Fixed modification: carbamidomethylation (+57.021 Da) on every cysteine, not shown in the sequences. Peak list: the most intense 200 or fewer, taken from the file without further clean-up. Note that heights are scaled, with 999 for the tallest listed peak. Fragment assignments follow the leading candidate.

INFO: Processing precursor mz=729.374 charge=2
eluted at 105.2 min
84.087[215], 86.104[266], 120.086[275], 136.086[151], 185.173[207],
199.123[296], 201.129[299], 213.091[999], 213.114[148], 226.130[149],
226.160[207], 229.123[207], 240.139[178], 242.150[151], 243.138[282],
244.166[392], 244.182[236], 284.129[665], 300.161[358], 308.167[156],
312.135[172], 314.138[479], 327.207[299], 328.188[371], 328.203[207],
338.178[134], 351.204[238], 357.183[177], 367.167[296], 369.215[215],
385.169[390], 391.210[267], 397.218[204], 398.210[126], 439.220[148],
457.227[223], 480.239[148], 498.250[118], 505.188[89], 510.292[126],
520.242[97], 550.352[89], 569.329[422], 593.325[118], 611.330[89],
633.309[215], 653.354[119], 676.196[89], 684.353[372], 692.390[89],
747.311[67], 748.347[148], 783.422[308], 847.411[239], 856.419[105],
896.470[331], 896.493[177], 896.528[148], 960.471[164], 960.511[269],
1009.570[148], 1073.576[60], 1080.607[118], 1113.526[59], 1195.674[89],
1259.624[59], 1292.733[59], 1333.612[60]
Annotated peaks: [(244.166, "y2"), (391.210, "y3"), (520.242, "y4"), (633.309, "y5"), (748.347, "y6"), (847.411, "y7"), (960.511, "y8"), (1073.576, "y9"), (1259.624, "y11"), (314.138, "b3"), (385.169, "b4"), (498.250, "b5"), (611.330, "b6"), (569.329, "y5-64"), (684.353, "y6-64"), (783.422, "y7-64"), (896.493, "y8-64"), (1009.570, "y9-64"), (1080.607, "y10-64"), (367.167, "b4-18"), (480.239, "b5-18"), (593.325, "b6-18"), (692.390, "b7-18"), (328.188, "internal-LVD"), (457.227, "internal-VDIE"), (505.188, "internal-DIEM[Oxidation]"), (510.292, "internal-PDAIL")]
Proposed peptides:
* TPDAILVDIEM[Oxidation]PK: confident
Molecular formula: C64H108N14O22S
Monoisotopic mass: 1456.7483 Da
Explained intensity: 40%
Cleavages seen: 10 of 12

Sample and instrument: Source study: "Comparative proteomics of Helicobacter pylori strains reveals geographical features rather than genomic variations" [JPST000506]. The sample: organism: Helicobacter pylori. Enzyme used for proteolysis: trypsin.